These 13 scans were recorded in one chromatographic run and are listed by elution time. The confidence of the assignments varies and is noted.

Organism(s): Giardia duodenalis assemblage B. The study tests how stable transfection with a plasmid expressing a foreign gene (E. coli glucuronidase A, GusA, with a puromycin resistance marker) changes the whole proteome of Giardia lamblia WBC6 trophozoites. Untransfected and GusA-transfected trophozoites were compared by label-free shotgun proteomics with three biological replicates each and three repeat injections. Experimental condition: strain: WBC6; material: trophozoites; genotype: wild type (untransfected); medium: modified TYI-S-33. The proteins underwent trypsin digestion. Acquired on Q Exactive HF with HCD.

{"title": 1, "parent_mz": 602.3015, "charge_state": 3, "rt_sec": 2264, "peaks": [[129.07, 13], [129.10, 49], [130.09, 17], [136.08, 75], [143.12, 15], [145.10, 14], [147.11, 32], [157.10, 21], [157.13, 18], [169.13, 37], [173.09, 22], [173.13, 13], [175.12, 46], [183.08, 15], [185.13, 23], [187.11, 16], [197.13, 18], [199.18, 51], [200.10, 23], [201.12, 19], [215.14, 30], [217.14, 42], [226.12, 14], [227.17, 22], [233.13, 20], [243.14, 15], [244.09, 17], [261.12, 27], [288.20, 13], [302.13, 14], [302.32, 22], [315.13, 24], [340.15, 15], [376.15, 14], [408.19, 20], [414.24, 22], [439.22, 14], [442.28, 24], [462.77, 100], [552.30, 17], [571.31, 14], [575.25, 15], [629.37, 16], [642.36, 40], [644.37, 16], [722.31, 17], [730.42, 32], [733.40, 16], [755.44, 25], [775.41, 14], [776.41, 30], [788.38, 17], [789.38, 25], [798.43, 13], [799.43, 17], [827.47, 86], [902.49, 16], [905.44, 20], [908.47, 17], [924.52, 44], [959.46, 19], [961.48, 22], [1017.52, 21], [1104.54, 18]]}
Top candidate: AQDPYFASPPTNVQIR as its M+1 isotope (prob. 90%)
PTMs: none
Backbone bonds with an ion: 10 of 15
Matched peaks: 462.77 = y(8)(2+), 827.47 = y(7), 136.08 = imm(Y), 175.12 = y(1), 924.52 = y(8), 730.42 = y(6), 315.13 = b(3), 200.10 = b(2), 414.24 = y(7)(2+), 408.19 = internal PYF, 722.31 = b(6), 629.37 = y(5), 575.25 = b(5), 183.08 = b(2)-NH3, 376.15 = internal DPY, 288.20 = y(2)

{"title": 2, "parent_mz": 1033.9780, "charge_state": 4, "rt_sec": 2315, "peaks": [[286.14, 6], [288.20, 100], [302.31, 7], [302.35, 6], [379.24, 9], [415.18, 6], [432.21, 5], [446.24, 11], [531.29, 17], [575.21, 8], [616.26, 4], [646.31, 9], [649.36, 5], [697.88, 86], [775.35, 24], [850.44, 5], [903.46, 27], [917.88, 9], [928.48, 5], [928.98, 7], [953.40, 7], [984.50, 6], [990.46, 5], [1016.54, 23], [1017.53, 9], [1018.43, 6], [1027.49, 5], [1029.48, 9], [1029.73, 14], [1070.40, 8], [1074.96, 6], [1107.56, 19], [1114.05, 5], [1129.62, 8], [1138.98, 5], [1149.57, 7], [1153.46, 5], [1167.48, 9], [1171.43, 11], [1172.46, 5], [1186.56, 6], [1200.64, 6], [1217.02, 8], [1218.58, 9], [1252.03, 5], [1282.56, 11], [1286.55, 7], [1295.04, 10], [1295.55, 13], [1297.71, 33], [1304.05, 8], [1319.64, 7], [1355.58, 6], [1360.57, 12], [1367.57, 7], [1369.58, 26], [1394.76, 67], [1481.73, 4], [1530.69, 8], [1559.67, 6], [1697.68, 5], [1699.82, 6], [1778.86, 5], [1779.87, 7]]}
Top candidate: GVEEC[Carbamidomethyl]PTC[Carbamidomethyl]HTPVGC[Carbamidomethyl]IHAENQGVSSMPPALLKEDQDLR as its M+1 isotope (prob. 99%)
PTMs: carbamidomethylation on C5, carbamidomethylation on C8 and carbamidomethylation on C14
Backbone bonds with an ion: 24 of 36
Matched peaks: 288.20 = y(2), 697.88 = y(12)(2+), 1394.76 = y(12), 1297.71 = y(11), 903.46 = y(7), 1369.58 = b(25)(2+), 775.35 = y(6), 1016.54 = y(8), 531.29 = y(4), 1029.73 = precursor-NH3(4+) M+1, 1295.55 = b(24)-NH3(2+), 1360.57 = b(25)-H2O(2+), 1171.43 = b(10), 1295.04 = b(24)-H2O(2+), 646.31 = y(5), 379.24 = internal PPAL, 1167.48 = b(21)(2+), 1029.48 = precursor-NH3(4+), 917.88 = b(16)(2+), 1129.62 = y(9), 575.21 = b(5), 1217.02 = b(22)(2+), 1070.40 = b(9), 1304.05 = b(24)(2+), 1367.57 = b(12), 1149.57 = y(21)(2+), 928.98 = y(17)(2+) M+1, 953.40 = b(17)(2+), 415.18 = b(4), 286.14 = b(3), 1074.96 = b(19)(2+), 1186.56 = y(32)(3+), 1200.64 = y(10), 928.48 = y(17)(2+), 850.44 = y(15)(2+), 1697.68 = b(15), 1138.98 = b(20)(2+), 1114.05 = y(20)(2+), 1153.46 = b(10)-H2O, 649.36 = y(11)(2+), 1252.03 = b(23)-NH3(2+)

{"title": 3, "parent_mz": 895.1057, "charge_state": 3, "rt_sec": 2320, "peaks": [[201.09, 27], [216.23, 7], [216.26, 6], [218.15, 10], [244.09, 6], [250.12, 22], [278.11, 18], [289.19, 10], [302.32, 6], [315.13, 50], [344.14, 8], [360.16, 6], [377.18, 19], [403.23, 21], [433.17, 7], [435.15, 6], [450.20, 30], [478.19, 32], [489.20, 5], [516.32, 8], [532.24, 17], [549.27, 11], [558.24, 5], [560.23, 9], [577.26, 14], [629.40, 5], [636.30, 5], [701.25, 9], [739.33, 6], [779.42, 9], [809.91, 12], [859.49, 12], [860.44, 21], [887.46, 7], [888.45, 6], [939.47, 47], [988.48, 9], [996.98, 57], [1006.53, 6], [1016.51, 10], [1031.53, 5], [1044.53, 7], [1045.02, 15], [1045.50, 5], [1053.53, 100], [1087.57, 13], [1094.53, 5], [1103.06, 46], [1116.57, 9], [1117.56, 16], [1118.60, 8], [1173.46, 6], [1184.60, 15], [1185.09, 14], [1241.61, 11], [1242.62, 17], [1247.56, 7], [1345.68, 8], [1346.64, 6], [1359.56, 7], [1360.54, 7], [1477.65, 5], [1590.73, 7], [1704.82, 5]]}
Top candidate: AENYVLDSATGRYPNGDTELINAAK as its M+1 isotope (prob. 99%)
PTMs: none
Backbone bonds with an ion: 16 of 24
Matched peaks: 1053.53 = y(20)(2+), 996.98 = y(19)(2+), 315.13 = b(3), 939.47 = y(18)(2+), 1103.06 = y(21)(2+), 478.19 = b(4), 450.20 = a(4), 201.09 = b(2), 250.12 = internal NY-CO, 860.44 = y(16)(2+), 403.23 = y(4), 377.18 = internal NYV, 278.11 = internal NY, 1242.62 = y(12), 1184.60 = y(22)(2+), 1045.02 = y(20)-NH3(2+), 577.26 = b(5), 809.91 = y(15)(2+), 859.49 = y(8), 549.27 = a(5), 1241.61 = y(23)(2+), 289.19 = y(3), 218.15 = y(2), 560.23 = b(5)-NH3, 988.48 = y(19)-NH3(2+), 516.32 = y(5), 1044.53 = y(20)-H2O(2+), 244.09 = internal EN, 629.40 = y(6), 1031.53 = y(10)

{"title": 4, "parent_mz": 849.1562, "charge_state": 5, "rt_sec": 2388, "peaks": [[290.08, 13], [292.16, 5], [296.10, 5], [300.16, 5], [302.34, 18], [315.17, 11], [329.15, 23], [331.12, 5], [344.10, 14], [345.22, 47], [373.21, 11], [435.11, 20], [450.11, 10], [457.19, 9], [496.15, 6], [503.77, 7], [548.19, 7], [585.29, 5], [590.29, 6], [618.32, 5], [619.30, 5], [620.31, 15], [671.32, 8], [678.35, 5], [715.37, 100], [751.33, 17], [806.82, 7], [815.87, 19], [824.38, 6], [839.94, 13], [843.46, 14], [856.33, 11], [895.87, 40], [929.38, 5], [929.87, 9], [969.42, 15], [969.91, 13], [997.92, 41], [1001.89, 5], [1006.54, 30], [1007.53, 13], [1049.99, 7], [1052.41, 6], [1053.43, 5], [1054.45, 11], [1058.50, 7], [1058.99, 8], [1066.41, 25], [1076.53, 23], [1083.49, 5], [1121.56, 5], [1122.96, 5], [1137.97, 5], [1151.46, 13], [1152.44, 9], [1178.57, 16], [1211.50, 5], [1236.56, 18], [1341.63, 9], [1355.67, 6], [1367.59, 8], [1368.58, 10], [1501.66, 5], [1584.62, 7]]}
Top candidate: NC[Carbamidomethyl]C[Carbamidomethyl]ISTC[Carbamidomethyl]PEHSHEVFSGELGFC[Carbamidomethyl]EC[Carbamidomethyl]YGDYKPSADGLR as its M+3 isotope (prob. 99%)
PTMs: carbamidomethylation on C2, carbamidomethylation on C3, carbamidomethylation on C7, carbamidomethylation on C22 and carbamidomethylation on C24
Backbone bonds with an ion: 19 of 35
Matched peaks: 715.37 = y(7), 345.22 = y(3), 997.92 = y(17)(2+), 895.87 = y(15)(2+), 1006.54 = y(9), 1066.41 = b(18)(2+), 435.11 = b(3), 815.87 = y(14)(2+), 751.33 = y(13)(2+), 1178.57 = y(11), 969.42 = y(16)(2+), 843.46 = y(8), 1151.46 = b(20)(2+), 290.08 = internal C[Carbamidomethyl]E, 1054.45 = y(18)(2+), 856.33 = b(14)(2+), 450.11 = internal C[Carbamidomethyl]EC[Carbamidomethyl], 929.87 = b(15)(2+), 1341.63 = y(12), 671.32 = y(12)(2+), 503.77 = y(9)(2+), 548.19 = b(4), 496.15 = internal C[Carbamidomethyl]YGD, 331.12 = internal SADG, 292.16 = internal YK, 618.32 = y(6), 1501.66 = y(13), 1121.56 = y(10), 1001.89 = b(17)(2+), 300.16 = internal GEL, 1122.96 = b(19)(2+)

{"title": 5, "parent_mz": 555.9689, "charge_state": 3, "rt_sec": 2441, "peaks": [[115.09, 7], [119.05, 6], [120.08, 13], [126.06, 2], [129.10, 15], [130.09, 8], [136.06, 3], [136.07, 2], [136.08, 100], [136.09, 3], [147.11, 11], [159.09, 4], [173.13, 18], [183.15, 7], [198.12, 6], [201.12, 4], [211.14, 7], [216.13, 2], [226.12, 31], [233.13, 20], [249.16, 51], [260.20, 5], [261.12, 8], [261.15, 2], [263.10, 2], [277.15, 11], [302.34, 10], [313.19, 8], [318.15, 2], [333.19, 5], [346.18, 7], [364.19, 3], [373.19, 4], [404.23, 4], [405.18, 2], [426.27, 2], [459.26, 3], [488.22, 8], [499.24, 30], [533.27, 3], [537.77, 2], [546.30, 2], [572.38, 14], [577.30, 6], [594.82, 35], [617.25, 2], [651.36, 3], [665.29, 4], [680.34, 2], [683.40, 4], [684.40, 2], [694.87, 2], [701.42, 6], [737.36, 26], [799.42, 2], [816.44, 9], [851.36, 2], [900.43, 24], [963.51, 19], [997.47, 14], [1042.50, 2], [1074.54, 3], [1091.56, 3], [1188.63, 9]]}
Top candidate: YLSLPQFDEPSKLK as its M+1 isotope (prob. 99%)
PTMs: none
Backbone bonds with an ion: 10 of 13
Matched peaks: 136.08 = imm(Y), 249.16 = a(2), 594.82 = y(10)(2+), 226.12 = internal PQ, 963.51 = y(8), 173.13 = internal LS-CO, 129.10 = y(1)-H2O, 572.38 = y(5), 120.08 = imm(F), 277.15 = b(2), 147.11 = y(1), 1188.63 = y(10), 816.44 = y(7), 130.09 = y(1)-NH3, 313.19 = internal PSK, 488.22 = internal PQFD, 183.15 = internal LP-CO, 346.18 = b(3)-H2O, 211.14 = internal LP, 701.42 = y(6), 198.12 = internal PQ-CO, 260.20 = y(2), 373.19 = internal PQF, 201.12 = internal LS, 683.40 = y(6)-H2O, 1091.56 = y(9), 364.19 = b(3), 651.36 = y(11)(2+), 1074.54 = y(9)-NH3, 459.26 = b(4)-H2O, 216.13 = internal SK, 617.25 = internal PQFDE, 426.27 = internal PSKL, 537.77 = y(9)-NH3(2+), 546.30 = y(9)(2+), 263.10 = internal FD, 694.87 = y(12)(2+), 799.42 = y(7)-NH3, 684.40 = y(6)-NH3

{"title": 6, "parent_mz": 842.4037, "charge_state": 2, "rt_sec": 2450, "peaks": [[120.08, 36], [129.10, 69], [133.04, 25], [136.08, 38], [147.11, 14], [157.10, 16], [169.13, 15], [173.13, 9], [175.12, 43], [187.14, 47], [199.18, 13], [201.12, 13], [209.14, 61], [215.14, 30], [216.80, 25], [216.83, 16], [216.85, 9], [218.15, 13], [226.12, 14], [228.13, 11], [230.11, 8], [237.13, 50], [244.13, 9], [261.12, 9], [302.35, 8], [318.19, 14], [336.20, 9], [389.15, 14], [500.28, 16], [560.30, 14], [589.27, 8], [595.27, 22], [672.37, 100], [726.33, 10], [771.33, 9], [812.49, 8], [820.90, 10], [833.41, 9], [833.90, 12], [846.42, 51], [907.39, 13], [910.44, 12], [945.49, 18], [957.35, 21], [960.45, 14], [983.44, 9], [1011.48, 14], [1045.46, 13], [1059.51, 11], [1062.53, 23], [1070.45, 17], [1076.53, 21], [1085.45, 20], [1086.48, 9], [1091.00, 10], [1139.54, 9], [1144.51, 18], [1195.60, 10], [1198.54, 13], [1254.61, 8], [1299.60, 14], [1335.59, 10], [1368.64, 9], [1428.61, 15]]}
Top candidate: ADKNGWTALMYAADR as its M+1 isotope (prob. 75%)
Matched peaks: 175.12 = y(1), 136.08 = imm(Y), 1011.48 = y(9), 910.44 = y(8), 726.33 = y(6), 1368.64 = y(12), 1254.61 = y(11)

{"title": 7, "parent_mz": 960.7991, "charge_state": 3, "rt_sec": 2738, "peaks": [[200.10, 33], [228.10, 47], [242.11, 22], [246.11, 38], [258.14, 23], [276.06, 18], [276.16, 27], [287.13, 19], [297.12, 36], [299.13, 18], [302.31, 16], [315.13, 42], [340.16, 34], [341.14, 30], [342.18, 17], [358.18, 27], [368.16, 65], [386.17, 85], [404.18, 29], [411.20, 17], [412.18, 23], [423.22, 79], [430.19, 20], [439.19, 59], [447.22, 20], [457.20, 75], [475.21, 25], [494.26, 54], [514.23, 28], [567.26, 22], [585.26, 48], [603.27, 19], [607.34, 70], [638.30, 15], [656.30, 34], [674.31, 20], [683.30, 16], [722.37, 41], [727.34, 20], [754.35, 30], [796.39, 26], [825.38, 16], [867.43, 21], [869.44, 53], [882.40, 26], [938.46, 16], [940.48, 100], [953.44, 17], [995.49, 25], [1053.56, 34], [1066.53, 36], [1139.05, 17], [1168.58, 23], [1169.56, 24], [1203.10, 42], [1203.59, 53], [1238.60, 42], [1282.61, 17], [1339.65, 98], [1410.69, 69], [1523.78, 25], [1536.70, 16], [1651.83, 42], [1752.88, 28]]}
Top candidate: SGTSAAGAAAASSHTGALAGNDIAFDLAFEK as its M+1 isotope (prob. 99%)
PTMs: none
Backbone bonds with an ion: 20 of 30
Matched peaks: 940.48 = y(8), 1339.65 = y(12), 386.17 = b(5)-H2O, 423.22 = y(3), 457.20 = b(6)-H2O, 607.34 = y(5), 1410.69 = y(13), 494.26 = y(4), 869.44 = y(7), 585.26 = b(8)-H2O, 228.10 = b(3)-H2O, 1651.83 = y(16), 315.13 = b(4)-H2O, 1238.60 = y(26)(2+), 1203.10 = y(25)(2+), 722.37 = y(6), 246.11 = b(3), 656.30 = b(9)-H2O, 1053.56 = y(9), 200.10 = internal AAG, 404.18 = b(5), 514.23 = b(7)-H2O, 1752.88 = y(17), 276.16 = y(2), 1523.78 = y(14), 475.21 = b(6), 258.14 = y(2)-H2O, 1168.58 = y(10), 727.34 = b(10)-H2O, 447.22 = a(6), 674.31 = b(9), 603.27 = b(8), 287.13 = internal SAAG, 1139.05 = y(23)(2+), 1282.61 = y(11)

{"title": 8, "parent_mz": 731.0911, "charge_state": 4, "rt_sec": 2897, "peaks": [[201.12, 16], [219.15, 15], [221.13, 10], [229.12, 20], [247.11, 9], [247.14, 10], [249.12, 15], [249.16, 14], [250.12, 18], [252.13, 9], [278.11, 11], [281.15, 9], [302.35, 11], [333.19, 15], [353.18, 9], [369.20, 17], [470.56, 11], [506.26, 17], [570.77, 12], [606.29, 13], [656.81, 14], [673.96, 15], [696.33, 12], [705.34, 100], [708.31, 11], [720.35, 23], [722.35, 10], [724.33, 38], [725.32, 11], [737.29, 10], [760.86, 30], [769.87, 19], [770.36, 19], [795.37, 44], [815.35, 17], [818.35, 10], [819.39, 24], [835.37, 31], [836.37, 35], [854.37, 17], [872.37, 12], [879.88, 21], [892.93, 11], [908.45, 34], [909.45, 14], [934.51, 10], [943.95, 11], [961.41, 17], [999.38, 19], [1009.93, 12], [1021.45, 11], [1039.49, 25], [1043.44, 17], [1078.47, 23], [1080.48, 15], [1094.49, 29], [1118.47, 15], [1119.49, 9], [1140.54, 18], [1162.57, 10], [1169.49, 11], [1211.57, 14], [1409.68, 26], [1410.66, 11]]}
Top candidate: VSGSYSYGAYTFVEPTATMLASMHGHR as its M+1 isotope (prob. 99%)
PTMs: none
Backbone bonds with an ion: 14 of 26
Matched peaks: 705.34 = y(13)(2+), 795.37 = y(7), 724.33 = y(6), 908.45 = y(8), 760.86 = y(14)-H2O(2+), 1409.68 = y(13), 1039.49 = y(9), 819.39 = y(15)(2+), 229.12 = internal VE, 769.87 = y(14)(2+), 1140.54 = y(10), 369.20 = y(3), 854.37 = b(9)-H2O, 506.26 = y(4), 201.12 = internal VE-CO, 1118.47 = b(11)-H2O, 219.15 = internal FV-CO, 249.12 = internal TF, 656.81 = y(12)(2+), 1211.57 = y(11), 606.29 = y(11)(2+), 872.37 = b(9), 570.77 = y(10)(2+), 696.33 = y(13)-H2O(2+), 470.56 = y(13)(3+), 892.93 = y(16)(2+), 221.13 = internal TF-CO, 247.14 = internal FV

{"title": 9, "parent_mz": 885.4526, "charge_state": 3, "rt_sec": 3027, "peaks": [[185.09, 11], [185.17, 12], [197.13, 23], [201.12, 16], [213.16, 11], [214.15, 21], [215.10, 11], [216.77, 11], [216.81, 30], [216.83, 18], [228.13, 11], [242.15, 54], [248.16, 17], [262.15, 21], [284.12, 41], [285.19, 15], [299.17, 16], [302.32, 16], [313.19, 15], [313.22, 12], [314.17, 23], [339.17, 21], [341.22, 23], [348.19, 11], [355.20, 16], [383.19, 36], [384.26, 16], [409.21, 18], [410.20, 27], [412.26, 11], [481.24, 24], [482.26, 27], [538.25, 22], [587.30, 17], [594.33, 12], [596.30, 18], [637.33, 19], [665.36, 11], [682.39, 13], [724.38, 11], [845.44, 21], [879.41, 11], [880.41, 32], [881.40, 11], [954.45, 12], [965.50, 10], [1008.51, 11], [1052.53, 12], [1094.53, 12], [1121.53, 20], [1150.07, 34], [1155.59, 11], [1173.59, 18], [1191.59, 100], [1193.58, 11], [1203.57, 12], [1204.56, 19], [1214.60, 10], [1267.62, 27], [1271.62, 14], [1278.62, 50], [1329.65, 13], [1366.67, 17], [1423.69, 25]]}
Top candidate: GGLLNKSGAFNNSM[Oxidation]SLSLGVSTAPGTR as its M+2 isotope (prob. 30%); VDVLITDSTTSVGPPFAMVHPDLDK (prob. 20%)
The evidence is split between these peptides.
Matched peaks (first sequence): 341.22 = b(4), 845.44 = y(9), 1173.59 = b(12), 587.30 = b(12)(2+), 355.20 = b(8)-H2O(2+), 313.22 = a(4), 228.13 = b(3), 1155.59 = b(12)-H2O

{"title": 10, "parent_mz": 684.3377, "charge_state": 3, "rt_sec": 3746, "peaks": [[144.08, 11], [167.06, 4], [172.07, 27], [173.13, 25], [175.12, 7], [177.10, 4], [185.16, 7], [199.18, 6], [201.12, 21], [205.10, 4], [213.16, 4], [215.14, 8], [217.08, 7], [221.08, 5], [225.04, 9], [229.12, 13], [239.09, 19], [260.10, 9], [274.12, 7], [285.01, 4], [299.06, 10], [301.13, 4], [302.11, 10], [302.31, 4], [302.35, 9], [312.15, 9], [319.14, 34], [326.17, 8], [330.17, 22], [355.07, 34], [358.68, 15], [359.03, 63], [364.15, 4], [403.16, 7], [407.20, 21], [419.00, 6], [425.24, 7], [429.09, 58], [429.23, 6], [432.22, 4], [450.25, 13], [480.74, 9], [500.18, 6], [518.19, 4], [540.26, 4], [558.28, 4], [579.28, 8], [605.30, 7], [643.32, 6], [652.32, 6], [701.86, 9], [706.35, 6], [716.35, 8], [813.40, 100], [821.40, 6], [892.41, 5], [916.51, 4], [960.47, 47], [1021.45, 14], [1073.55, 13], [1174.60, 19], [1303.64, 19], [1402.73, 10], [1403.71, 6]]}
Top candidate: NGFTDIVETLFPHEAGFR as its M+1 isotope (prob. 99%)
PTMs: none
Backbone bonds with an ion: 12 of 17
Protein: Protein 21.1 (QR46_3395, A0A132NSE7)
Matched peaks: 813.40 = y(7), 960.47 = y(8), 319.14 = b(3), 172.07 = b(2), 330.17 = internal TDI, 201.12 = internal DI-CO, 407.20 = y(7)(2+), 1303.64 = y(11), 1174.60 = y(10), 358.68 = y(6)(2+), 229.12 = internal DI, 1073.55 = y(9), 450.25 = y(4), 144.08 = a(2), 302.11 = b(3)-NH3, 312.15 = internal TDI-H2O, 480.74 = y(8)(2+), 701.86 = y(12)(2+), 579.28 = y(5), 215.14 = internal TL, 716.35 = y(6), 217.08 = internal TD, 175.12 = y(1), 185.16 = internal IV-CO, 403.16 = b(4)-NH3, 643.32 = y(11)-H2O(2+), 429.23 = internal TDIV, 652.32 = y(11)(2+), 364.15 = internal FTD, 301.13 = b(3)-H2O, 518.19 = b(5)-NH3, 177.10 = internal GF-CO, 205.10 = internal GF, 213.16 = internal IV

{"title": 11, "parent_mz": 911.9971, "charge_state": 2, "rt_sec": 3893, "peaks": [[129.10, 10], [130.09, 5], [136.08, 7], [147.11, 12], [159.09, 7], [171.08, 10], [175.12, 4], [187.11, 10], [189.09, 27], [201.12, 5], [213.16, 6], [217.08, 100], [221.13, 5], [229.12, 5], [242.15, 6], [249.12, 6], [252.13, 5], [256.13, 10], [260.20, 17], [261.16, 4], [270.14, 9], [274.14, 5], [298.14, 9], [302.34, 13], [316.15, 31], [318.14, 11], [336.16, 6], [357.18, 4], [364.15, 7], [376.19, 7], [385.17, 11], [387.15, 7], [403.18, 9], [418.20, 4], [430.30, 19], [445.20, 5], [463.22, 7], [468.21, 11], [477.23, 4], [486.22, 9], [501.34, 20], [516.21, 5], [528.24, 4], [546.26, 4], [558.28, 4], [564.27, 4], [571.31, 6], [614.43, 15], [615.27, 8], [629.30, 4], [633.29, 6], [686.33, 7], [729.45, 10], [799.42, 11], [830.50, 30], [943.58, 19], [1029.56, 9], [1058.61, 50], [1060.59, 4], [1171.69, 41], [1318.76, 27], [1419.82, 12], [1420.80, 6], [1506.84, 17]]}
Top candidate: SEVSTFLDITDIAGLIK as its M+1 isotope (prob. 99%)
PTMs: none
Backbone bonds with an ion: 14 of 16
Protein: Obg-like ATPase 1 (QR46_3360, A0A132NRB9)
Matched peaks: 217.08 = b(2), 1058.61 = y(10), 1171.69 = y(11), 316.15 = b(3), 830.50 = y(8), 189.09 = a(2), 1318.76 = y(12), 501.34 = y(5), 943.58 = y(9), 430.30 = y(4), 260.20 = y(2), 1506.84 = y(14), 614.43 = y(6), 1419.82 = y(13), 147.11 = y(1), 318.14 = internal STF-H2O, 385.17 = b(4)-H2O, 129.10 = y(1)-H2O, 729.45 = y(7), 187.11 = internal VS, 486.22 = b(5)-H2O, 298.14 = b(3)-H2O, 403.18 = b(4), 376.19 = internal FLD, 633.29 = b(6)-H2O, 242.15 = internal IAG, 249.12 = internal TF, 336.16 = internal STF, 229.12 = internal EV, 130.09 = y(1)-NH3, 445.20 = internal DITD, 221.13 = internal TF-CO, 201.12 = internal EV-CO, 261.16 = internal FL, 357.18 = internal DIAG, 477.23 = internal TFLD

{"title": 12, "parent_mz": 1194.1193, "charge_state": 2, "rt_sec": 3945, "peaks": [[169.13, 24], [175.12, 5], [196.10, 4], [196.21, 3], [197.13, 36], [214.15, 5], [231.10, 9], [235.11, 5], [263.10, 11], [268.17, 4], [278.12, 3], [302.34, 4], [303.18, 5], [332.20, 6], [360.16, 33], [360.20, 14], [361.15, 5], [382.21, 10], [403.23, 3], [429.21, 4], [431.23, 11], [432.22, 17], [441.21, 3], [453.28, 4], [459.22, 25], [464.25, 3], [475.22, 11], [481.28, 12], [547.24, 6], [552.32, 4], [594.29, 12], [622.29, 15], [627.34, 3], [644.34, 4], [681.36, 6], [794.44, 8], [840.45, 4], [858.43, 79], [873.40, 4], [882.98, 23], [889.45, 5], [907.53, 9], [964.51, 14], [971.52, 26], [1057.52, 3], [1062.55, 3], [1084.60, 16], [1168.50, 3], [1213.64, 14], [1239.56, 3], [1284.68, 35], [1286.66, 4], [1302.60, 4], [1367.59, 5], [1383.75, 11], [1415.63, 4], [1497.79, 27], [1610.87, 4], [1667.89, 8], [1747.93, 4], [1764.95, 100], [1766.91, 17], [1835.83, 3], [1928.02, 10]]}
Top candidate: DFPVYPGINVAELLPTLDEAGR as its M+1 isotope (prob. 99%)
PTMs: none
Backbone bonds with an ion: 17 of 21
Protein: cyclin-dependent kinase (QR46_1334, A0A132NX73)
Matched peaks: 1764.95 = y(17), 858.43 = y(8), 197.13 = internal PV, 1284.68 = y(12), 360.16 = b(3), 1497.79 = y(14), 971.52 = y(9), 459.22 = b(4), 169.13 = internal PV-CO, 882.98 = y(17)(2+), 432.22 = y(4), 1084.60 = y(10), 622.29 = b(5), 964.51 = y(18)(2+), 1213.64 = y(11), 481.28 = internal PGINV, 594.29 = a(5), 263.10 = b(2), 431.23 = a(4), 1383.75 = y(13), 1928.02 = y(18), 382.21 = internal PGIN, 1667.89 = y(16), 547.24 = y(5), 303.18 = y(3), 235.11 = a(2), 889.45 = b(8), 175.12 = y(1), 1747.93 = y(17)-NH3, 268.17 = internal PGI, 1610.87 = y(15), 441.21 = b(4)-H2O

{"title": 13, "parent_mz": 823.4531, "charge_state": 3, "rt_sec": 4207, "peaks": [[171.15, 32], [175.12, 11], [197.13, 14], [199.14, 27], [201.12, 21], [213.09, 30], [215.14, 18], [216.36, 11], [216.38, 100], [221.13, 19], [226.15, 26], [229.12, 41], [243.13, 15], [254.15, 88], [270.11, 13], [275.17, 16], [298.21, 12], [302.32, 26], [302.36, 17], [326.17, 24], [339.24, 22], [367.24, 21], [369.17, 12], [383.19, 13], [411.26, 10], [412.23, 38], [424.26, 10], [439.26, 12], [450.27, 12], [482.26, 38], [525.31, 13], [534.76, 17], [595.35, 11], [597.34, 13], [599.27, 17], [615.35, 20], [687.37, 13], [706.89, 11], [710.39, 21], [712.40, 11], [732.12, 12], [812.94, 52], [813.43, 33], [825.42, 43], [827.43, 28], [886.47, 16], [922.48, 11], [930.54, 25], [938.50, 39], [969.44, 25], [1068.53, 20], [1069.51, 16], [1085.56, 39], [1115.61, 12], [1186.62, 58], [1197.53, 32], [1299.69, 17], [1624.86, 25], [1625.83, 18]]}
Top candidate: IDPGVITFPDLLTFLDNAIHQK as its M+1 isotope (prob. 90%)
PTMs: none
Backbone bonds with an ion: 17 of 21
Matched peaks: 254.15 = internal PGV, 1186.62 = y(10), 812.94 = y(14)(2+), 825.42 = y(7), 229.12 = b(2), 938.50 = y(8), 1085.56 = y(9), 412.23 = y(3), 482.26 = b(5), 1624.86 = y(14), 326.17 = b(3), 367.24 = internal PGVI, 201.12 = a(2), 710.39 = y(6), 1068.53 = y(9)-NH3, 615.35 = internal PGVITF, 1299.69 = y(11), 275.17 = y(2), 886.47 = y(15)(2+), 270.11 = internal DPG, 383.19 = b(4), 687.37 = internal PDLLTF, 525.31 = y(4), 369.17 = internal DPGV, 706.89 = y(12)(2+), 595.35 = b(6)